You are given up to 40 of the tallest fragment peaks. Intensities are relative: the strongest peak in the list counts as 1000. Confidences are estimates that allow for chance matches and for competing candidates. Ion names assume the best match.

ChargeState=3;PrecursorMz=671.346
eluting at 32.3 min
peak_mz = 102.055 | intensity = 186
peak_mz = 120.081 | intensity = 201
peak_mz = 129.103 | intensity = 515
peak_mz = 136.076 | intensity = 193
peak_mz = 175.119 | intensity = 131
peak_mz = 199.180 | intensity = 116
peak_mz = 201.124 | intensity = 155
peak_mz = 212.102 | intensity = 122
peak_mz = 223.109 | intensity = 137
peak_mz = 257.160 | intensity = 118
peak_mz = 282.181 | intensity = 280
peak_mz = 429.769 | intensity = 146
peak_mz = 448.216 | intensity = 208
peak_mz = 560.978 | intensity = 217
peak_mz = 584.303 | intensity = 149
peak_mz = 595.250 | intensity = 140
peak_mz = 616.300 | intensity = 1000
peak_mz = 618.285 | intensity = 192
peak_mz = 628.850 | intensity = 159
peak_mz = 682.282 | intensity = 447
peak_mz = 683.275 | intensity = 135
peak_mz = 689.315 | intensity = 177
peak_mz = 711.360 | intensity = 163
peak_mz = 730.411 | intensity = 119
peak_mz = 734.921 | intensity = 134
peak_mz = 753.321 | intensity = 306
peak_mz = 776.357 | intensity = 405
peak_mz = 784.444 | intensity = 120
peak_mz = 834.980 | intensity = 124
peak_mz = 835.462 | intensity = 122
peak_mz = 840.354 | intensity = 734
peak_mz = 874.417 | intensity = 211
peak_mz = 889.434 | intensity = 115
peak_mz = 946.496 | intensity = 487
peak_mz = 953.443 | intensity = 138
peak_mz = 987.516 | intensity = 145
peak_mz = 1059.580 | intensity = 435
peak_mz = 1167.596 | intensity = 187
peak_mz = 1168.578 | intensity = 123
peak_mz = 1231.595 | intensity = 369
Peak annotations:
m/z 448.216: y(4)+
m/z 595.250: y(5)+ +M[+15.9949]
m/z 682.282: y(6)+ +S
m/z 753.321: y(7)+ +A
m/z 840.354: y(8)+ +S
m/z 953.443: y(9)+ +L
m/z 730.411: b(6)+
m/z 946.496: b(8)+ +SE
m/z 1059.580: b(9)+ +L
m/z 618.285: y(6)-CH4SO+
m/z 776.357: y(8)-CH4SO+
m/z 889.434: y(9)-CH4SO+
m/z 102.055: imm. E
Suggested sequence: IKVM[+15.9949]EISELLSASM[+15.9949]GRES
Assignment confidence: probable
Elemental formula: C83H146N22O31S2
Calculated mass: 2010.9966 Da
Matched intensity: 41%
Backbone bonds with an ion: 8 of 17
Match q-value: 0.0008
Protein match: Fe-S oxidoreductase (SAMN02745219_03061, A0A1M6L5A7)
Precursor neutral mass: 2011.016 Da

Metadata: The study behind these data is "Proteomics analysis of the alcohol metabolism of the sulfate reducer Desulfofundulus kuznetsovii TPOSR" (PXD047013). Sampled organism(s): Desulfofundulus sp. TPOSR. The sample: strain: TPOSR (DSM 110707); genome: GCF_011393055.1; material: cells; treatment: lactate (20 mM) as electron donor; time: mid-exponential phase. The sample was digested using trypsin. Acquisition: HCD on Orbitrap Exploris 480.